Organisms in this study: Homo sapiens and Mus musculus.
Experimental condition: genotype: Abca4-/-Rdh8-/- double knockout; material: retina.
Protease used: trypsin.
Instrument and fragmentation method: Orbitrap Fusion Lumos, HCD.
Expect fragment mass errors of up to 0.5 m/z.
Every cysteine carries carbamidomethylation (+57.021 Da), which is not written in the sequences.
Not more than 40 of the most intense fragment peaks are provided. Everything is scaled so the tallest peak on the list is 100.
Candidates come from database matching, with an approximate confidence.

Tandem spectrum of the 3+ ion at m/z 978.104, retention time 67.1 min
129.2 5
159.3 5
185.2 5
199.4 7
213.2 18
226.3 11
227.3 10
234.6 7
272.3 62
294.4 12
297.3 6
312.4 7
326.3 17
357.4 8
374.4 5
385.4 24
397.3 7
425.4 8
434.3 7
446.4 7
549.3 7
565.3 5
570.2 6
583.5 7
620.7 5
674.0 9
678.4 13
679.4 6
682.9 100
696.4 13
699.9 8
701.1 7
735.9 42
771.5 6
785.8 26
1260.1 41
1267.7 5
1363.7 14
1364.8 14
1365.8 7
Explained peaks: 434.3 is y4+ | 549.3 is y5+ | 696.4 is y6+ | 1267.7 is y11+ | 1364.8 is y12+ | 682.9 is y12++ | 297.3 is b3+ | 620.7 is b11++ | 129.2 is y1-H2O+ | 1365.8 is y12+ isotope
Hits:
- APKPEDIDEEDDDVPDLVEN(deam)FDEASK, tentative, 50%
- APKPEDIDEEDDDVPDLVENFDEASK via the M+1 peak, speculative, 30%
Deamidation and a 13C precursor both add about 1 Da.